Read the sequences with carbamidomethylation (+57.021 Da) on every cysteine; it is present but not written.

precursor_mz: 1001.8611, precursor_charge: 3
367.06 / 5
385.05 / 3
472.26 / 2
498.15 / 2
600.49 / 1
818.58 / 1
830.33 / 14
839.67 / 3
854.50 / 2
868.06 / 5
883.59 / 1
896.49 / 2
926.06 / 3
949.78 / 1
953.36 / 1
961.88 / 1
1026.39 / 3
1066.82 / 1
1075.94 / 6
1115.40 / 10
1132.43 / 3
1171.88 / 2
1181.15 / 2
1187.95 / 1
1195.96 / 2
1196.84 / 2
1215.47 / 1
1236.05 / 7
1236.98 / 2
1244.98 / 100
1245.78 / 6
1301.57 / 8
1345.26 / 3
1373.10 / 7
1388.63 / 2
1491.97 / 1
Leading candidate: (fo)-EASSLPQLVEMIADHQIETGLLKPDLK (0.75); EAS(fo)SLPQLVEMIADHQIETGLLKPDLK (0.05); EASS(fo)LPQLVEMIADHQIETGLLKPDLK (0.05)
The fragments leave the site open.
Peak labels for the first candidate:
- y4, 472.26
- y15^2, 839.67
- y16^2, 896.49
- y18^2, 1026.39
- y19^2, 1075.94
- y20^2, 1132.43
- y22^2, 1244.98
- y23^2, 1301.57
- y23^3, 868.06
- y25^3, 926.06
- b25^2, 1373.10
- b4-H2O, 385.05
- y22^3 or y15-H2O^2, 830.33

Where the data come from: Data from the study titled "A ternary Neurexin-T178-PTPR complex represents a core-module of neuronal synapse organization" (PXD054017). The study's record names Mus musculus and Rattus norvegicus. The sample: material: brain membrane fraction; treatment: affinity purification with anti-TAFA2; method: Orbitrap Elite, CID top10. Enzyme: trypsin. Precursor fragmentation: CID. Fragment masses are of low resolution, good to about 0.5 m/z.